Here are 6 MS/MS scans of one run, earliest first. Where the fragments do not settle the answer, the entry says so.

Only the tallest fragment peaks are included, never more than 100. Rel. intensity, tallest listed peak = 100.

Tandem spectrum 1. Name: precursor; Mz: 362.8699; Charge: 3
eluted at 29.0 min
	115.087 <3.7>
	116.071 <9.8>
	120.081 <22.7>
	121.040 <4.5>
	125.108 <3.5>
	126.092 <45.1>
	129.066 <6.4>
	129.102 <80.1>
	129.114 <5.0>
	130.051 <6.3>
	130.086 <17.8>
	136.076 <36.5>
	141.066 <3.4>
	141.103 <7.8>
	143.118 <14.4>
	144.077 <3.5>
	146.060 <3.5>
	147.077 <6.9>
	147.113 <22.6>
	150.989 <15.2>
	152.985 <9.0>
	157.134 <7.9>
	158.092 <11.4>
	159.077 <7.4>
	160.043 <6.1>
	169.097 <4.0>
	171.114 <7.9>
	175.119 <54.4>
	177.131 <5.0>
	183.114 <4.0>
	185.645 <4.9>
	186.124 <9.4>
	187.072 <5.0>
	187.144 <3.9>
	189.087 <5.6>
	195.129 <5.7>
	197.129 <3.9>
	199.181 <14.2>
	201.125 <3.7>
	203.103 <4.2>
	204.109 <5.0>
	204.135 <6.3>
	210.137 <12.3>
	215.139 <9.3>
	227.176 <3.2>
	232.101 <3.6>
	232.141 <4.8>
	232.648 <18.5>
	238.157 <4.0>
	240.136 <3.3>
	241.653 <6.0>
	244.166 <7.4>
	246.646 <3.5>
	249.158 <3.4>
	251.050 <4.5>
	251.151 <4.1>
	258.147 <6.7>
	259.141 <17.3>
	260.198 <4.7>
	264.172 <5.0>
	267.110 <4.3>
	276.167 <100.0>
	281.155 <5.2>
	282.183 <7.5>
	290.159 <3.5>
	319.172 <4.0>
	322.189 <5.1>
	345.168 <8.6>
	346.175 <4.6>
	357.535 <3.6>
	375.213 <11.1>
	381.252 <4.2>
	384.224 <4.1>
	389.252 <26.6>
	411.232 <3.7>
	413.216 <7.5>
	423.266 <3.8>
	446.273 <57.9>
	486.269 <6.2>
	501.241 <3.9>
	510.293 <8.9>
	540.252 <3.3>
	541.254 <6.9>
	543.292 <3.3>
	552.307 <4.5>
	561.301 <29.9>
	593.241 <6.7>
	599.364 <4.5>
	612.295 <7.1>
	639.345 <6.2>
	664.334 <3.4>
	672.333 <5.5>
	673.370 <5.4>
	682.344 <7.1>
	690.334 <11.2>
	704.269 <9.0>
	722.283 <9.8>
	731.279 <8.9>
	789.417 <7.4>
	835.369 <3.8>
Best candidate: unassigned

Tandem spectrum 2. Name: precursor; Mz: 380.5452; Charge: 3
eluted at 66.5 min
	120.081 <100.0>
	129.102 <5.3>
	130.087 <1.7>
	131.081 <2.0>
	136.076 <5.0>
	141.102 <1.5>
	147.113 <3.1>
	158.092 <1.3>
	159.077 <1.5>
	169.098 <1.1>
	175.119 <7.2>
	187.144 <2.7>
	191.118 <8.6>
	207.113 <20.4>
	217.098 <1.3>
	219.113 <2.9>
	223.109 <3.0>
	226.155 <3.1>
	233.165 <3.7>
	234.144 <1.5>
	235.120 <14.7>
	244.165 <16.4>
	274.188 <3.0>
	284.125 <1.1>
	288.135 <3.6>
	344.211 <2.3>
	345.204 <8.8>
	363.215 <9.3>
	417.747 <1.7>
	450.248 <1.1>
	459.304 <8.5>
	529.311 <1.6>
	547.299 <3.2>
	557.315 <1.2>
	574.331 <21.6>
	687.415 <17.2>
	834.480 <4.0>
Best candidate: unidentified

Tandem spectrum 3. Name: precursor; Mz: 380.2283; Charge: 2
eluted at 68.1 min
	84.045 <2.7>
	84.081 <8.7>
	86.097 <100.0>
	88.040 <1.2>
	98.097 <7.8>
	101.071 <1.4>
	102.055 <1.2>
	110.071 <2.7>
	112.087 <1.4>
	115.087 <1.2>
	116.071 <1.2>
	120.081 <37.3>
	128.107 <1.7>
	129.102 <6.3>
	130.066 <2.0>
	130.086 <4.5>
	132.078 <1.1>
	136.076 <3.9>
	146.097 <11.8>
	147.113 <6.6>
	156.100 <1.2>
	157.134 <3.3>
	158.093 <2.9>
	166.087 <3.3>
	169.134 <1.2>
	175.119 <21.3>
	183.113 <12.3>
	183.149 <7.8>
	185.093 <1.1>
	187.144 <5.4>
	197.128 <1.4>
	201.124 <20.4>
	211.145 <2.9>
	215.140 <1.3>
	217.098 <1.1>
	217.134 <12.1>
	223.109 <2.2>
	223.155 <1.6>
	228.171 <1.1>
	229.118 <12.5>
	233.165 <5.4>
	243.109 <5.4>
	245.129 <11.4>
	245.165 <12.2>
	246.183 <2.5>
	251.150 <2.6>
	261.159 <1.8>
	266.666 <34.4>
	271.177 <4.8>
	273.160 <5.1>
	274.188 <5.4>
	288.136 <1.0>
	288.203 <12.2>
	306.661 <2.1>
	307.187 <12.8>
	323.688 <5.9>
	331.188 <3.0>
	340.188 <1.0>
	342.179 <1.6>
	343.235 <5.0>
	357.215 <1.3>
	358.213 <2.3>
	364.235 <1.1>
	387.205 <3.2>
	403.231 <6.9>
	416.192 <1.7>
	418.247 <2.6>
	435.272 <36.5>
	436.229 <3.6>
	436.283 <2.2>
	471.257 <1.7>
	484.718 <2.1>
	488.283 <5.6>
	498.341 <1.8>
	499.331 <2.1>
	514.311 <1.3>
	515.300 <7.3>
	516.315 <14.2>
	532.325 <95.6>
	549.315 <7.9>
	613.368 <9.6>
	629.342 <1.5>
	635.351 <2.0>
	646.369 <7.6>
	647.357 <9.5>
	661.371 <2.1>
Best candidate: no peptide assigned

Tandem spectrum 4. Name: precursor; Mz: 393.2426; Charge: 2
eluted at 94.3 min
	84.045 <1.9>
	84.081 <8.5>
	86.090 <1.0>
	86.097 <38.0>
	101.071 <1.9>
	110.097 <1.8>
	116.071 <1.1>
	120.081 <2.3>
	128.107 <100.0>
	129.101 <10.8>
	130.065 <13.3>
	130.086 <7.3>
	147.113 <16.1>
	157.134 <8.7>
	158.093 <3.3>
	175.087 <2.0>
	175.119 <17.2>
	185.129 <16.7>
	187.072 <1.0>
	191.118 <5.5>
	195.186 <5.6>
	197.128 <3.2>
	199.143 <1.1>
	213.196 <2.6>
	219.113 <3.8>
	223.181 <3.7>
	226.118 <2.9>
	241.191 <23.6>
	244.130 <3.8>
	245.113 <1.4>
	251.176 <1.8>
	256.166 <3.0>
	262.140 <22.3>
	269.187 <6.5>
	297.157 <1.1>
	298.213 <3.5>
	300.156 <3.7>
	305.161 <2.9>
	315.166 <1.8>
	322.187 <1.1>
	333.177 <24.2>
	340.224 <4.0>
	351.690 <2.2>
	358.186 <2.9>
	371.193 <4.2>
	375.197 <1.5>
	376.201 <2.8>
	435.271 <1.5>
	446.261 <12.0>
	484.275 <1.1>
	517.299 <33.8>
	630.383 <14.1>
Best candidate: unknown

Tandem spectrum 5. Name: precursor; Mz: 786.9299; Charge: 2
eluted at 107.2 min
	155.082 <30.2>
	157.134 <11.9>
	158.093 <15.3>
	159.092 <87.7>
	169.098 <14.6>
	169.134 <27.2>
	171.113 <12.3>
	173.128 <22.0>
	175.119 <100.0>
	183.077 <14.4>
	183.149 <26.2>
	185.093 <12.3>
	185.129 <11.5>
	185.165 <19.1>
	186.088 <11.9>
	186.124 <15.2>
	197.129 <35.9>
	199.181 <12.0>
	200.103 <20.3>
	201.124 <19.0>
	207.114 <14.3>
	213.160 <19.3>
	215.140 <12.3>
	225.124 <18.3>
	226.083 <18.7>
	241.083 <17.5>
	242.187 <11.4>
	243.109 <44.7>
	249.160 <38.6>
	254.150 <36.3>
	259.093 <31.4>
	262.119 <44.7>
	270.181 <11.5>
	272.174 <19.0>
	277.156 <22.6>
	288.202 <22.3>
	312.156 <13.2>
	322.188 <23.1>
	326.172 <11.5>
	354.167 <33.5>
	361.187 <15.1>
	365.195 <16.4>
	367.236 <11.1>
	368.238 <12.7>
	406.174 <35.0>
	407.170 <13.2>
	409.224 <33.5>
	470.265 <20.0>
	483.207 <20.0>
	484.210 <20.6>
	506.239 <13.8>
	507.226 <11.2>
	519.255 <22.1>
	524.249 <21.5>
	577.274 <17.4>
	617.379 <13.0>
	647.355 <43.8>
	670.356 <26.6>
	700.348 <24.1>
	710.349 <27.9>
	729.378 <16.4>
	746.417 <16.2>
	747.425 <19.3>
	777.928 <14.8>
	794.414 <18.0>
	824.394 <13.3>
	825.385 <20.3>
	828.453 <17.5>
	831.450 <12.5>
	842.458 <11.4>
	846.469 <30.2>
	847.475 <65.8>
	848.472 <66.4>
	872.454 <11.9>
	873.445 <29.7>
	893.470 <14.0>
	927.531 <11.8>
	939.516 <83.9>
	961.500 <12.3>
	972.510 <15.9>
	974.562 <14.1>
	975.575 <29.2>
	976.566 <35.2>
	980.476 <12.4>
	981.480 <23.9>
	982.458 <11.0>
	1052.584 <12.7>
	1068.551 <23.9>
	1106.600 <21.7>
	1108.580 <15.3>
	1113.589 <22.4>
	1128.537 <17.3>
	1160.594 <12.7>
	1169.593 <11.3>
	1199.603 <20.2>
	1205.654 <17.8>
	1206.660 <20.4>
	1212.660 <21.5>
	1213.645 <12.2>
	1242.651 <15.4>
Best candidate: FNVVDAVDITINPR (uncertain, 50%)
What each peak is: [(158.093, "y1-NH3"), (175.119, "y1"), (262.119, "b2"), (272.174, "y2"), (361.187, "b3"), (828.453, "y7"), (927.531, "y8"), (1113.589, "y10"), (1212.660, "y11")]

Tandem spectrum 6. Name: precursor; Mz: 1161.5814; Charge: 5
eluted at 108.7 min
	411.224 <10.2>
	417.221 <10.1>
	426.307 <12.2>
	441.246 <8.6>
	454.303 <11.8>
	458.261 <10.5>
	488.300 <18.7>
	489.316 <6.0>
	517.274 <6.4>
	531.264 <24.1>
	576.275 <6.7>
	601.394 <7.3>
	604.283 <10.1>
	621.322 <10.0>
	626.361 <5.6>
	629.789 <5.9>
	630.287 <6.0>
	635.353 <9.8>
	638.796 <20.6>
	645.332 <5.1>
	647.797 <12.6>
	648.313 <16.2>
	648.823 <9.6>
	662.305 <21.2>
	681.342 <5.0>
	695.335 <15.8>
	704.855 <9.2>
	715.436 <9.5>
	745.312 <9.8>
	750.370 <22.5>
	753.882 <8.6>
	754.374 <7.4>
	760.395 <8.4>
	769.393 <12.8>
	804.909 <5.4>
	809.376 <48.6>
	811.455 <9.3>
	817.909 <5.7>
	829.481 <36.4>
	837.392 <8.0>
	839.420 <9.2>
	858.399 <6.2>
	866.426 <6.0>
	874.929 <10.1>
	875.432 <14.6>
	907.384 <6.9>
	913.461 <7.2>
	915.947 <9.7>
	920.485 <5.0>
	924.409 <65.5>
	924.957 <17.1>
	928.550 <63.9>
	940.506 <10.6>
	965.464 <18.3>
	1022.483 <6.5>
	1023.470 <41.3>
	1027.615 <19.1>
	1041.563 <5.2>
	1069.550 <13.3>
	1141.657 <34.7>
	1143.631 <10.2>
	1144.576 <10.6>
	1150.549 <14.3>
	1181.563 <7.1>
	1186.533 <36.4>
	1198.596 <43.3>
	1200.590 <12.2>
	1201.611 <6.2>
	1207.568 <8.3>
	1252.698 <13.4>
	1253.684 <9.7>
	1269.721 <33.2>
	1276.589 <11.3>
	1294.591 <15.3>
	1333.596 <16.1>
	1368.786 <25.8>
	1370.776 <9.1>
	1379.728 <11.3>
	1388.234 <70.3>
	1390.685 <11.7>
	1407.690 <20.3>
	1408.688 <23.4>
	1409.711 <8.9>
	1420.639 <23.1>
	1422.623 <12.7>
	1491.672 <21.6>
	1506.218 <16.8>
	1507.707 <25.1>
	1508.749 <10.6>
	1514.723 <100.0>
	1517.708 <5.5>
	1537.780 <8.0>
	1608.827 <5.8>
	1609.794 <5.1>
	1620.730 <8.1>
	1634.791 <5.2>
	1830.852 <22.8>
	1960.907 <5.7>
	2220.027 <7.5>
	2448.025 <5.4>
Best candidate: unassigned

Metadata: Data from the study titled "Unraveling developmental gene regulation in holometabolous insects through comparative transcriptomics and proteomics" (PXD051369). The biological source of the sample is Bombyx mori. Sample details: material: whole animal; time: egg, freshly laid (white); stage: egg. Protein cleavage by trypsin. Instrument and fragmentation method: Orbitrap Exploris 480, HCD.